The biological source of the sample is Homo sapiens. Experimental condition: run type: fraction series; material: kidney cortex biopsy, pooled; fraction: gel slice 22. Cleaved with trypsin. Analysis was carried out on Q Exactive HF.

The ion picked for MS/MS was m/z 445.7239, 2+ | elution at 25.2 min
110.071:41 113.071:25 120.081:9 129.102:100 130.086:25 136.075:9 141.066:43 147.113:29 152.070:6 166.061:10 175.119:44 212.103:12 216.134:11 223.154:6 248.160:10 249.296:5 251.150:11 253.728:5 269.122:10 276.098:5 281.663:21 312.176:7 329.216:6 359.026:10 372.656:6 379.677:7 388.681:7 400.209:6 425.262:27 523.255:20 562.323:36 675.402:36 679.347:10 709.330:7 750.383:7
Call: [+26.0157]-GGAGVGSMTK (highly likely)
Modified residues: an acetaldehyde adduct on the N-terminus; Calculated monoisotopic mass: 889.4328 Da; Error: +0.6 ppm; Share of listed intensity explained: 46%; Cleavages seen: 6 of 9; Taxon: Homo sapiens; Neutral mass: 889.433 Da
Annotated peaks:
* 113.071 = a2
* 129.102 = y1-H2O
* 130.086 = y1-NH3
* 141.066 = b2
* 147.113 = y1
* 212.103 = b3
* 248.160 = y2
* 269.122 = b4
* 523.255 = y5
* 679.347 = y7
* 750.383 = y8